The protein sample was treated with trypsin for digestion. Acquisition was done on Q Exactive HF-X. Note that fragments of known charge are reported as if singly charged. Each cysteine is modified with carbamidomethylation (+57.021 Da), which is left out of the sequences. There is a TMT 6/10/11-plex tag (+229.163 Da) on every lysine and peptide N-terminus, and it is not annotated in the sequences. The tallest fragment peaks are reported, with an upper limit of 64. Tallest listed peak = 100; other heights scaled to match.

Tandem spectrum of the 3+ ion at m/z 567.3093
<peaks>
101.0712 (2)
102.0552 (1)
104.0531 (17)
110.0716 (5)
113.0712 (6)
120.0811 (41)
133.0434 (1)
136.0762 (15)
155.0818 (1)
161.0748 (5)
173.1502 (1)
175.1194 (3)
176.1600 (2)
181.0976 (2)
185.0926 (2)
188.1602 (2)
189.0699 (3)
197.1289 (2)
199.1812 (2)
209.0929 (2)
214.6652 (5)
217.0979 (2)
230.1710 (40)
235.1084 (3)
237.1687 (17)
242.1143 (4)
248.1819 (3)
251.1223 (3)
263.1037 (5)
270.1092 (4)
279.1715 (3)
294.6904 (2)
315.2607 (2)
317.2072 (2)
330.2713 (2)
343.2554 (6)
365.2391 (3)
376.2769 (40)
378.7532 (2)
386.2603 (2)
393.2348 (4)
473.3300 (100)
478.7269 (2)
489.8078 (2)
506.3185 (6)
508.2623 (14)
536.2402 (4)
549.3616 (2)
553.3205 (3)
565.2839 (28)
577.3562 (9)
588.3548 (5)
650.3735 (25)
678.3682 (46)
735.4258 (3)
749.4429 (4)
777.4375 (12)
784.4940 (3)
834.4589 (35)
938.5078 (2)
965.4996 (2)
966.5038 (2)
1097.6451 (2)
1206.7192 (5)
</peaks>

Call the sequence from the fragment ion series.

The precursor's neutral mass is 1698.906 Da, given m/z 567.3093 and charge 3+.

y ladder, read from the C-terminal end, beginning with water plus a proton (19.018):
y1 376.2769: +357.2591 = K(+229.16)
y2 473.3300: +97.0531 = P
y3 588.3548: +115.0248 = D
y4 735.4258: +147.0710 = F
Delta (MH+ - last y): 964.49 = a gap of unknown composition

b fragments, read from the N-terminus, starting with one proton (1.007):
b1 393.2348: +392.2275 = Y with the terminal +229.16
b2 508.2623: +115.0275 = D
b3 565.2839: +57.0216 = G
b4 678.3682: +113.0843 = L/I
b5 777.4375: +99.0693 = V
b6 834.4589: +57.0214 = G
b7 965.4996: +131.0407 = M

Assigned peptide YDGLVGMFDPK, theoretical mass 1698.906 Da. These steps cannot tell L from I.

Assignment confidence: confident, 99%
Matched peaks: 376.2769 (y1) | 473.3300 (y2) | 237.1687 (y2²⁺) | 588.3548 (y3) | 735.4258 (y4) | 393.2348 (b1) | 508.2623 (b2) | 565.2839 (b3) | 678.3682 (b4) | 777.4375 (b5) | 834.4589 (b6) | 965.4996 (b7) | 365.2391 (a1) | 650.3735 (a4) | 749.4429 (a5) | 161.0748 (int. GM-CO) | 189.0699 (int. GM) | 235.1084 (int. FD-CO) | 263.1037 (int. FD) | 104.0531 (M immonium) | 120.0811 (F immonium) | 136.0762 (Y immonium) | 230.1710 (whole tag) | 966.5038 (b7+i)